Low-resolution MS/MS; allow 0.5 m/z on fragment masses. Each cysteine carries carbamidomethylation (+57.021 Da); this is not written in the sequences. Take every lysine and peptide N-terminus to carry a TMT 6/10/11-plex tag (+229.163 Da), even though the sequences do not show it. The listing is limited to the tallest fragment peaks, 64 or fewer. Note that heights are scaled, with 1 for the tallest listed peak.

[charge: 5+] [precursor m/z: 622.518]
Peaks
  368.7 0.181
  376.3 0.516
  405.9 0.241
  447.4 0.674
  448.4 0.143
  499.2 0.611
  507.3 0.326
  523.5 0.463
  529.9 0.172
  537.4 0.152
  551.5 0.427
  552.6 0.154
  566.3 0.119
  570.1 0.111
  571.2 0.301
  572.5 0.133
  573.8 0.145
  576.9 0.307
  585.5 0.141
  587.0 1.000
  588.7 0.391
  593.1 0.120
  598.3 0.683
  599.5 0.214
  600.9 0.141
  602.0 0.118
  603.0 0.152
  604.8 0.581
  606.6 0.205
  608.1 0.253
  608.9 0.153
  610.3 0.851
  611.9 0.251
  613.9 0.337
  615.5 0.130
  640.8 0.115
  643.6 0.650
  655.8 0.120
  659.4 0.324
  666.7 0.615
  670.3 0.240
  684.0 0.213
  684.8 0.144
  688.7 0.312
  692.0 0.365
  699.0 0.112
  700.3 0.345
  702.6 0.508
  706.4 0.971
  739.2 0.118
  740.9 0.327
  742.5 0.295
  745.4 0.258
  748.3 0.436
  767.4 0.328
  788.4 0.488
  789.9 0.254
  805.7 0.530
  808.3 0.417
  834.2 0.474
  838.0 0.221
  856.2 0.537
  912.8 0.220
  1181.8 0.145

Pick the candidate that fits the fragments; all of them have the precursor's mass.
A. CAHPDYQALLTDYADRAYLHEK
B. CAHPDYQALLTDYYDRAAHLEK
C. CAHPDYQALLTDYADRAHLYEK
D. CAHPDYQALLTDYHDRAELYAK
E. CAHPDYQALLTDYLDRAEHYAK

Final answer: E, CAHPDYQALLTDYLDRAEHYAK. For the b and y ions, the match counts are 21 for A, 20 for B, 21 for C, 23 for D and 28 for E.

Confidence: very strong
Matched peaks:
376.3  y1
405.9  b5++
447.4  y2
448.4  y2 isotope
551.5  b7++
571.2  y12+++
587.0  b8++
598.3  b3
599.5  b3 isotope
610.3  y3
643.6  b9++
670.3  y15+++
767.4  y17+++
788.4  b18+++
805.7  y11++ or y18+++
808.3  b12++
838.0  y19+++
856.2  y12++
912.8  y13++
1181.8  b18++